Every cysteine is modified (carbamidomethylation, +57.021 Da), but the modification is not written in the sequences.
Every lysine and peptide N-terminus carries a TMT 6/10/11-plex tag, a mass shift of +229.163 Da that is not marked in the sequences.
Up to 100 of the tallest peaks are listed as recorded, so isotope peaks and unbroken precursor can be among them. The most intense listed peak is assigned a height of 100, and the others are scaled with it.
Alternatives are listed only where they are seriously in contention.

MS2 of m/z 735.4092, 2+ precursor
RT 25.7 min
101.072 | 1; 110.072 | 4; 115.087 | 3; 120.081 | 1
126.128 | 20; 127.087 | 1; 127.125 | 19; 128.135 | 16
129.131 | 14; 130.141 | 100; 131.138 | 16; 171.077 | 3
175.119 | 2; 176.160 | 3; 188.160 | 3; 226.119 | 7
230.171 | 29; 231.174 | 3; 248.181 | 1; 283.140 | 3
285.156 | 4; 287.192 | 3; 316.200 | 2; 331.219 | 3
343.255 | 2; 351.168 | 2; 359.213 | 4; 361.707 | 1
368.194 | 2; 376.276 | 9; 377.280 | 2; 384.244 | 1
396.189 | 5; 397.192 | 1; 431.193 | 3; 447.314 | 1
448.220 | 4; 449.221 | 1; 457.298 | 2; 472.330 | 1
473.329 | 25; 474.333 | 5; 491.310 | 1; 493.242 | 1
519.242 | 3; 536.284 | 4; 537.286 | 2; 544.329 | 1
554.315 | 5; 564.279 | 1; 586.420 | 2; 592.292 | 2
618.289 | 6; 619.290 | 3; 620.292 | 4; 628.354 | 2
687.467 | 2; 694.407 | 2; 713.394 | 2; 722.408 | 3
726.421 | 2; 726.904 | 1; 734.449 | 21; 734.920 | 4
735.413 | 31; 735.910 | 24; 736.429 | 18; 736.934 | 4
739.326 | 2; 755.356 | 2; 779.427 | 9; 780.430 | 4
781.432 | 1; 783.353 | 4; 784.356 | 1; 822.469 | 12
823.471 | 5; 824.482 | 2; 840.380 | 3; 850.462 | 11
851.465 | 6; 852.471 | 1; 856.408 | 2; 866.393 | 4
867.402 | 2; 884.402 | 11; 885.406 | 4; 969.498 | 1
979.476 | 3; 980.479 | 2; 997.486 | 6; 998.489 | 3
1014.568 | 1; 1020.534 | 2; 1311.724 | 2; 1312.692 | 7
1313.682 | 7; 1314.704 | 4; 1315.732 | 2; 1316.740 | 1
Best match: ECTYTIPK (confident)
Intensity explained: 61%; Bonds covered: 7 of 7; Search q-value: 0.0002; Taxon: Homo sapiens; Observed mass: 1468.804 Da
Identified fragments:
376.276	y1
473.329	y2
687.467	y4
359.213	b1
519.242	b2
620.292	b3
783.353	b4
884.402	b5
997.486	b6
866.393	b5-H2O
979.476	b6-H2O
331.219	a1
592.292	a3
755.356	a4
856.408	a5
969.498	a6
735.413	p 2+
230.171	cleaved tag
126.128	reporter
127.125	reporter
128.135	reporter
129.131	reporter
130.141	reporter
131.138	reporter
231.174	cleaved tag iso1
377.280	y1 iso1
474.333	y2 iso1
735.910	p 2+ iso1
784.356	b4 iso1
867.402	b5-H2O iso1
885.406	b5 iso1
980.479	b6-H2O iso1
998.489	b6 iso1

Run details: The specimen is from Homo sapiens. Protein cleavage by trypsin. The instrument was Q Exactive, and the fragmentation method was HCD.